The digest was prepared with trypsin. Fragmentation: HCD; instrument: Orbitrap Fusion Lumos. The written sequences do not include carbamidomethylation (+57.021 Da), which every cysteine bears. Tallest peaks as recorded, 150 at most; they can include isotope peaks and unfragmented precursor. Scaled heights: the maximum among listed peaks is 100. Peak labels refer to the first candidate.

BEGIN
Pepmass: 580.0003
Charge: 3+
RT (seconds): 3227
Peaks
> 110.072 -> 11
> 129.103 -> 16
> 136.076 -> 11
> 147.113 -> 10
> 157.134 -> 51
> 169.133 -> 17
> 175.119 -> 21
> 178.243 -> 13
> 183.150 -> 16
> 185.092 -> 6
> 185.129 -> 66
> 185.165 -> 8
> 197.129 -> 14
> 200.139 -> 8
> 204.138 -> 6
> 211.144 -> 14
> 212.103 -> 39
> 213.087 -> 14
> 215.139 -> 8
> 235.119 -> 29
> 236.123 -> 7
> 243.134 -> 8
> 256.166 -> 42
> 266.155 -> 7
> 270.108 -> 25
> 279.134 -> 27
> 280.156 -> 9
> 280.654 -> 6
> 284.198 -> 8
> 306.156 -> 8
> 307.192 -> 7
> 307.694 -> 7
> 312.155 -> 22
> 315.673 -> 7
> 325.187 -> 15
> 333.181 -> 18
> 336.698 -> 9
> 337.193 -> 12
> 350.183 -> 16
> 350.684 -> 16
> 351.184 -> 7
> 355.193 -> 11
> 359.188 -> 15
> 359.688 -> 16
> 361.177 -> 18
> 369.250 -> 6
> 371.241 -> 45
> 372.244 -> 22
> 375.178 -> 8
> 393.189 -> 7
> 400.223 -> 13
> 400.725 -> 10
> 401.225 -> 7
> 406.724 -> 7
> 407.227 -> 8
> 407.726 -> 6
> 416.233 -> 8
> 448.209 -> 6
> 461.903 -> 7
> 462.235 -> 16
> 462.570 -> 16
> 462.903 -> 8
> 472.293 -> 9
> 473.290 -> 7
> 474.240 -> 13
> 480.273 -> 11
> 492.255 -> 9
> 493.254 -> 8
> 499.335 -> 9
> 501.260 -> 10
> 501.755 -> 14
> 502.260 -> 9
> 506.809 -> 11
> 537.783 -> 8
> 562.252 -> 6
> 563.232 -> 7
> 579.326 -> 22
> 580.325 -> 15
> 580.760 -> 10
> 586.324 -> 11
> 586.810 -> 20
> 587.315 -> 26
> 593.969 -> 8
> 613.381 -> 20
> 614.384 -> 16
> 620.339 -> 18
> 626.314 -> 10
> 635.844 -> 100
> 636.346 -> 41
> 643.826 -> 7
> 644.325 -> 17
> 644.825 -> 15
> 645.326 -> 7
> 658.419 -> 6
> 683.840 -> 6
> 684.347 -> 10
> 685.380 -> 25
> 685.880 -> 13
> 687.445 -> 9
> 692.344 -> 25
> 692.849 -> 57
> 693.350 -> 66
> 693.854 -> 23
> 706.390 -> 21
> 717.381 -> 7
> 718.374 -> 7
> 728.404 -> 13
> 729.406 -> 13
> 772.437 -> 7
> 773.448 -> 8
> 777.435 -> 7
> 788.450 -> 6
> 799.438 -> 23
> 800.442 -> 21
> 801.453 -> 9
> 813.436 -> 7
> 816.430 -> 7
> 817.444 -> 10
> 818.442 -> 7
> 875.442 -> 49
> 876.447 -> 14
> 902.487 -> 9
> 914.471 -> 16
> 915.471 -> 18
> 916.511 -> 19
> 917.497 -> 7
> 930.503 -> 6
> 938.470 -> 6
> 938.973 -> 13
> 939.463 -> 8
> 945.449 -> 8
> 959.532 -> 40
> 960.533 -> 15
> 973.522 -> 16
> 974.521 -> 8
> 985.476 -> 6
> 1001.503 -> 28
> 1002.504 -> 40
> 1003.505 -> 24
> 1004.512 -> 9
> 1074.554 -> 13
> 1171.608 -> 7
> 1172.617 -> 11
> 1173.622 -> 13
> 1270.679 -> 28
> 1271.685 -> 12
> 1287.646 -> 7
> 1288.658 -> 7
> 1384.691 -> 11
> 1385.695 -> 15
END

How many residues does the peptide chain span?
Residues: 16.

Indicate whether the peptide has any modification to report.
No, none.

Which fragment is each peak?
129.103 y1-H2O
136.076 imm Y
147.113 y1
157.134 a2
185.129 b2
256.166 b3
284.198 int(ALV)
312.155 int(PVD)
369.250 b4
480.273 y8 2+
537.783 y9 2+
587.315 y10 2+
620.339 y5
635.844 y11 2+
636.346 y11 2+ isotope
685.380 y12 2+
685.880 y12 2+ isotope
777.435 y14 2+
959.532 y8
960.533 y8 isotope
1074.554 y9
1173.622 y10
1270.679 y11
1271.685 y11 isotope

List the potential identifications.
* LAALVPVDPNKPYNVK [0.99]

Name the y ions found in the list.
y1, y5, y8, y9, y10, y11, y12 and y14.

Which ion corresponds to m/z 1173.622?
The peak at m/z 1173.622 comes from y10, that is, the last 10 residues (VDPNKPYNVK), charge 1+.

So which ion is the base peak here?
m/z 635.844: y11 2+, the last 11 residues (PVDPNKPYNVK), charge 2+.